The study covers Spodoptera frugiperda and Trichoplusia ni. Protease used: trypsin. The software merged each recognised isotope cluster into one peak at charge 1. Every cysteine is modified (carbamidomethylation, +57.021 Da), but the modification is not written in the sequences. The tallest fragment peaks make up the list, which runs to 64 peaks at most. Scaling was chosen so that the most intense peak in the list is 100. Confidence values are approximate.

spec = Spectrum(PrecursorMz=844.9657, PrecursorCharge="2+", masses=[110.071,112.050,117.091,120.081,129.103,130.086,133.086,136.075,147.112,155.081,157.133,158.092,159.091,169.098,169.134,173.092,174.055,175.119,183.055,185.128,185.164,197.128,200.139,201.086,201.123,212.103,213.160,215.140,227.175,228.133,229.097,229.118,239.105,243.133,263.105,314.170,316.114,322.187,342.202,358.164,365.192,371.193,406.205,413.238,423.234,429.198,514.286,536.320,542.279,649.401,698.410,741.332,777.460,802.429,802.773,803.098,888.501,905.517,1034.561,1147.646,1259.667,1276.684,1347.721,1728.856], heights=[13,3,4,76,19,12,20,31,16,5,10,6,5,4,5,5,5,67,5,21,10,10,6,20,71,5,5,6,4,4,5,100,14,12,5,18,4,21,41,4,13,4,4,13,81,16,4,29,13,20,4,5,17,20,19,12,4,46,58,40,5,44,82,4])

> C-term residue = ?
Arginine, written R.

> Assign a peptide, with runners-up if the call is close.
DLIAELEQQLITFR [99%]

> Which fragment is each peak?
120.081 (imm. F) | 157.133 (int IA-28) | 158.092 (y1-17) | 173.092 (int AE-28) | 175.119 (y1) | 185.128 (int IA) | 197.128 (int IT-18) | 201.086 (int AE) | 201.123 (a2) | 215.140 (int IT) | 227.175 (int LI) | 229.118 (b2) | 243.133 (int EL) | 314.170 (int IAE) | 322.187 (y2) | 342.202 (b3) | 371.193 (int LEQ) | 406.205 (y3-17) | 413.238 (b4) | 423.234 (y3) | 514.286 (a5) | 536.320 (y4) | 542.279 (b5) | 649.401 (y5) | 777.460 (y6) | 905.517 (y7) | 1034.561 (y8) | 1147.646 (y9) | 1259.667 (y10-17) | 1276.684 (y10) | 1347.721 (y11)

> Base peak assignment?
m/z 229.118 represents b2, namely the first 2 residues (DL), charge 1+.

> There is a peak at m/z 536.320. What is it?
The annotation at m/z 536.320 is y4, which stands for the last 4 residues (ITFR), charge 1+.

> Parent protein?
Nuclear pore complex protein Nup58 (LOC118271349, A0A9R0D7M8, Spodoptera frugiperda), residues 391 to 404.

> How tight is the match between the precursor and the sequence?
With a calculated m/z of 844.9645, the error comes to +1.4 ppm.